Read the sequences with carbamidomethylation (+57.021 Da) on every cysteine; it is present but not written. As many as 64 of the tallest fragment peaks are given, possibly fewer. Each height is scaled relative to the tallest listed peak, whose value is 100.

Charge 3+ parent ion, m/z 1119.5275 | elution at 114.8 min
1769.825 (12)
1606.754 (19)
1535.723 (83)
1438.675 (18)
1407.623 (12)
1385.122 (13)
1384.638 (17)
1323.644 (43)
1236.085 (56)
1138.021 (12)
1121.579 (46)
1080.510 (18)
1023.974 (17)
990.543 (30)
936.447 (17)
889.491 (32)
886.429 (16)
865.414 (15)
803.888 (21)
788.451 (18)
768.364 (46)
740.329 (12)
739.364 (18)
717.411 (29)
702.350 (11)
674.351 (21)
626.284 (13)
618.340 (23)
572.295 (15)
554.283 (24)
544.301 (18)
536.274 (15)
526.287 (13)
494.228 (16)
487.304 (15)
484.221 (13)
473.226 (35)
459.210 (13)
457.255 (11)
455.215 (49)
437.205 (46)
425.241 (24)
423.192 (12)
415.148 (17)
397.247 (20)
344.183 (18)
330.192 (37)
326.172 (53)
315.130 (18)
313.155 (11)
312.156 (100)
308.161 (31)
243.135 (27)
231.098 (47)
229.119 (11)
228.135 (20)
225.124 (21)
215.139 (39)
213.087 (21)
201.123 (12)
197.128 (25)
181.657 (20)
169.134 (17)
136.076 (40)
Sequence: ELTEVQGEPVDIGGYYAPDSDMTTAVMRPSK
Estimated probability: 0.99
Close rivals: -
Theoretical neutral mass: 3355.5588 Da; Share of listed intensity explained: 77%; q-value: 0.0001; Protein: Isocitrate dehydrogenase [NADP] 2 (icd-2, O53611); Position in protein: 704-734; Protein's organism: Mycobacterium tuberculosis; Precursor neutral mass: 3355.561 Da; Stretches of unproven order: E1-L2, Q6-E8, P9-V10, G13-Y15, S20-D21, R28-K31
Fragment annotation:
1769.825 (12) <y16+>
1606.754 (19) <y15+>
1535.723 (83) <y14+>
1438.675 (18) <y13+>
1407.623 (12) <unassigned>
1385.122 (13) <unassigned>
1384.638 (17) <y26-NH3++>
1323.644 (43) <y12+>
1236.085 (56) <y23++>
1138.021 (12) <y21++>
1121.579 (46) <y10+>
1080.510 (18) <y20++>
1023.974 (17) <y19++>
990.543 (30) <y9+>
936.447 (17) <unassigned>
889.491 (32) <y8+>
886.429 (16) <b8+>
865.414 (15) <unassigned>
803.888 (21) <y15++>
788.451 (18) <y7+>
768.364 (46) <y14++>
740.329 (12) <unassigned>
739.364 (18) <b7-H2O+>
717.411 (29) <y6+>
702.350 (11) <unassigned>
674.351 (21) <unassigned>
626.284 (13) <unassigned>
618.340 (23) <y5+>
572.295 (15) <b5+>
554.283 (24) <b5-H2O+>
544.301 (18) <a5+>
536.274 (15) <unassigned>
526.287 (13) <unassigned>
494.228 (16) <unassigned>
487.304 (15) <y4+>
484.221 (13) <unassigned>
473.226 (35) <b4+>
459.210 (13) <unassigned>
457.255 (11) <unassigned>
455.215 (49) <b4-H2O+>
437.205 (46) <unassigned>
425.241 (24) <internal PVDI>
423.192 (12) <unassigned>
415.148 (17) <internal PDSD>
397.247 (20) <unassigned>
344.183 (18) <b3+>
330.192 (37) <unassigned>
326.172 (53) <b3-H2O+>
315.130 (18) <internal QGE>
313.155 (11) <unassigned>
312.156 (100) <internal PVD>
308.161 (31) <unassigned>
243.135 (27) <b2+>
231.098 (47) <internal TE>
229.119 (11) <internal EV>
228.135 (20) <internal VQ>
225.124 (21) <b2-H2O+>
215.139 (39) <a2+>
213.087 (21) <internal PD>
201.123 (12) <internal EV-CO>
197.128 (25) <internal PV>
181.657 (20) <unassigned>
169.134 (17) <internal PV-CO>
136.076 (40) <imm. Y>

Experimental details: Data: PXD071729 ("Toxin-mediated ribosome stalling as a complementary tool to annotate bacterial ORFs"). The material is from Mycobacterium tuberculosis H37Rv. Cultures induced with anhydrotetracycline 36 h, labelled with azidohomoalanine 12 h; newly synthesized proteins captured on alkyne click-chemistry resin, on-column trypsin digestion; label-free LC-MS/MS on Orbitrap Eclipse. The protein sample was treated with trypsin for digestion. Analysis was carried out on Orbitrap Eclipse.